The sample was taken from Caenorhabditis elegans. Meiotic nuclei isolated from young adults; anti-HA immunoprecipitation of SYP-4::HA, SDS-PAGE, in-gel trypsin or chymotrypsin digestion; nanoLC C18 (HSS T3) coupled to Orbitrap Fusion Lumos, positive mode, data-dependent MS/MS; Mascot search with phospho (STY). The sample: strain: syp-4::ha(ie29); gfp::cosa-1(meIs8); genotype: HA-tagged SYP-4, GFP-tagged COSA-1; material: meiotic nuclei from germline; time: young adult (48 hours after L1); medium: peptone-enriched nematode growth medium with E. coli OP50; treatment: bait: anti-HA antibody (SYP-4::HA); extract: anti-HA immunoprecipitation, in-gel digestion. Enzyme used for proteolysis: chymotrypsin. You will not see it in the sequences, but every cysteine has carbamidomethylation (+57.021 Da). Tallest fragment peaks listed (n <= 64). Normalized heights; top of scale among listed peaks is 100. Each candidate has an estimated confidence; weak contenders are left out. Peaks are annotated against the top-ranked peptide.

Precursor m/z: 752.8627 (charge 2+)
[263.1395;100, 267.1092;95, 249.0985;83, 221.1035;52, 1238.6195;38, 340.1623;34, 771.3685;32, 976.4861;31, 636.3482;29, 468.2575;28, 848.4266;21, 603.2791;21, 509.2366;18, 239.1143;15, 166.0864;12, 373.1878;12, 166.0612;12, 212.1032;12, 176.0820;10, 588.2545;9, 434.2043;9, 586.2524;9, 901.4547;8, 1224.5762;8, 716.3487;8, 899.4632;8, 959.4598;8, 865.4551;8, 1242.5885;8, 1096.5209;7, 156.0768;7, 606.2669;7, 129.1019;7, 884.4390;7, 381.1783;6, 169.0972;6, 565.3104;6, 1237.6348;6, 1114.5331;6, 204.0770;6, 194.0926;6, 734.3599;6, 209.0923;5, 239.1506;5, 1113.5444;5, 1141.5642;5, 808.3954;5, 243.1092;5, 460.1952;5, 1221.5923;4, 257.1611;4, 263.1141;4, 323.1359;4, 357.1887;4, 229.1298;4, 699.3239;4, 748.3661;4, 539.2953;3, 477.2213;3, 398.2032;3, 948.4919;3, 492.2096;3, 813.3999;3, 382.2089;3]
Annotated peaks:
166.0864  y1
169.0972  int. PA
212.1032  int. PN
239.1143  a2
243.1092  int. NQ
249.0985  b2-H2O
257.1611  int. QK
263.1395  y2
267.1092  b2
340.1623  int. PNQ
373.1878  y3-H2O
381.1783  int. PAPD
460.1952  b4-H2O
468.2575  int. PNQK
477.2213  int. HPNQ
509.2366  int. PAPDQ
565.3104  int. PNQKP
586.2524  y5-NH3
588.2545  b5-H2O
603.2791  y5
606.2669  b5
636.3482  int. PNQKPA
716.3487  b6-H2O
734.3599  b6
771.3685  y7
813.3999  b7-H2O
884.4390  b8-H2O
899.4632  y8
1096.5209  b10-H2O
1114.5331  b10
1141.5642  y10
1221.5923  y11-NH3
1224.5762  b11-H2O
1238.6195  y11
1242.5885  b11
ID: EHPNQKPAPDQPF (99%)
PTMs: none
Calculated mass: 1503.7106 Da
Matched intensity: 72%
Bond coverage: 8 of 12
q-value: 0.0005
Organism: Caenorhabditis elegans